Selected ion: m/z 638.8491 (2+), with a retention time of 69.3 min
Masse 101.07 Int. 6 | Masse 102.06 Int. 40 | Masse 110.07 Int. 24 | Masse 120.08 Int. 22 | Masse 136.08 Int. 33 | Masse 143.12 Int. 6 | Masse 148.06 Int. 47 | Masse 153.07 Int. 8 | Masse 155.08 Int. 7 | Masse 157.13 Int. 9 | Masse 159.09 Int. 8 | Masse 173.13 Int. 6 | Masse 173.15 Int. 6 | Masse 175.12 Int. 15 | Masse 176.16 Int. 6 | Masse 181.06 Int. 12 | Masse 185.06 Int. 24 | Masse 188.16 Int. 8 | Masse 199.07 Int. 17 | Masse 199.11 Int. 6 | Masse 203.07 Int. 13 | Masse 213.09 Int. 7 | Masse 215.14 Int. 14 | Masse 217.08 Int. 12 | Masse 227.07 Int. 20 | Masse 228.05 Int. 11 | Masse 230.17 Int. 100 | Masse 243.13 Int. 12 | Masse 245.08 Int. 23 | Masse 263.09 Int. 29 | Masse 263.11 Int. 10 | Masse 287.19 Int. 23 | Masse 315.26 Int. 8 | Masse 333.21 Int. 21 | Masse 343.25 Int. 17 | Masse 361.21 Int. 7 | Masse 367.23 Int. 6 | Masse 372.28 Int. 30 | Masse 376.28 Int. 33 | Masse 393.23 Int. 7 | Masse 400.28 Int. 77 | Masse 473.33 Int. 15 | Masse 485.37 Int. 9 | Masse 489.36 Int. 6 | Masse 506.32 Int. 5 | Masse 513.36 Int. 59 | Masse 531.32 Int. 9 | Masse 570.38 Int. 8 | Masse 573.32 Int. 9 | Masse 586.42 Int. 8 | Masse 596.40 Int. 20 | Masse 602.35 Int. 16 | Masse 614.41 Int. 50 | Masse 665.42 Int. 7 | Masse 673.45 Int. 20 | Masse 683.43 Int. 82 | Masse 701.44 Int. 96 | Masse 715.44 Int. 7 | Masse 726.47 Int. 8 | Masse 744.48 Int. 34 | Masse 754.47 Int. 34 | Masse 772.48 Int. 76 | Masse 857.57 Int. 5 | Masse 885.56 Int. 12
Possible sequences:
#1 (tmt)-GILTSALEDE: 0.99
Modified residues: a TMT 6/10/11-plex tag on the N-terminus; Calculated monoisotopic mass: 1275.6761 Da; Mass error: +5.9 ppm; Bonds covered: 9 of 9; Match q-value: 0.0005; Protein: Phosphatidate cytidylyltransferase 2 (Cds2, Q99L43); Position in protein: 435-444
Interpreted peaks: 102.06 = Imm-E, 148.06 = y1, 215.14 = LT internal, 230.17 = whole tag, 243.13 = LE internal, 245.08 = y2-H2O, 263.09 = y2, 287.19 = b1, 372.28 = a2, 400.28 = b2, 485.37 = a3, 513.36 = b3, 586.42 = a4, 596.40 = b4-H2O, 614.41 = b4, 673.45 = a5, 683.43 = b5-H2O, 701.44 = b5, 744.48 = a6, 754.47 = b6-H2O, 772.48 = b6, 857.57 = a7, 885.56 = b7

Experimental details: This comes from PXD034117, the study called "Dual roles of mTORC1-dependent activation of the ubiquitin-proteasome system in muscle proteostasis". The sample originates from Mus musculus. Sample details: material: skeletal muscle. The digestion used trypsin. Spectrometer: Q Exactive HF.